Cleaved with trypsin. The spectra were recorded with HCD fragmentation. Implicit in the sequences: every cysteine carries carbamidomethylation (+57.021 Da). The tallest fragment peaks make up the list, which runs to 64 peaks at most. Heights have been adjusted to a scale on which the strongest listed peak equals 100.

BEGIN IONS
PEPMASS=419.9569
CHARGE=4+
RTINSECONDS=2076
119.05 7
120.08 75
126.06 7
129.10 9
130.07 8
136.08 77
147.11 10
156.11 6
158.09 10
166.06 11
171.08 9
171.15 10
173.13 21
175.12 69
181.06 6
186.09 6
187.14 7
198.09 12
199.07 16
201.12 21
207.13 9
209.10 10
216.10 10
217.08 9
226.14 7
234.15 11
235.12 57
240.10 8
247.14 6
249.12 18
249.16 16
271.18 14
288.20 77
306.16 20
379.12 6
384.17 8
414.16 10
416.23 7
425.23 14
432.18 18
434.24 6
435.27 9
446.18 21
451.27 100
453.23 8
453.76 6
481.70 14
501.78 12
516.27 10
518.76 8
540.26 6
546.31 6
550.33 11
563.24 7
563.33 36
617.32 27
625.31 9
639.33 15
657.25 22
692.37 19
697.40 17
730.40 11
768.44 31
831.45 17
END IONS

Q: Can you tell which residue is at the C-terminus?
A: Arginine, written R.

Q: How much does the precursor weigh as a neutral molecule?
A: Applying (m/z − 1.00728) × 4 yields 1675.798 Da.

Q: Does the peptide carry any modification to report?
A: No, there is none to report.

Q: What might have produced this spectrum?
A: QSSEQDPHAFVYIR [secure, 99%]

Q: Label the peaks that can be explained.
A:
F immonium 120.08
Y immonium 136.08
y1-NH3 158.09
y1 175.12
b2-H2O 198.09
b2-NH3 199.07
PH-CO internal 207.13
HA internal 209.10
b2 216.10
SE internal 217.08
y3^2 226.14
PH internal 235.12
FV internal 247.14
y2-NH3 271.18
y2 288.20
PHA internal 306.16
b4-H2O 414.16
y3-NH3 434.24
b8-H2O^2 446.18
y3 451.27
b9-H2O^2 481.70
y8^2 501.78
y4 550.33
b6-H2O 657.25
y5 697.40
y6 768.44
Probable second peptide in the scan: VESLTITFHGR [z=3] - y4 516.27, y5 617.32, y6 730.40, y7 831.45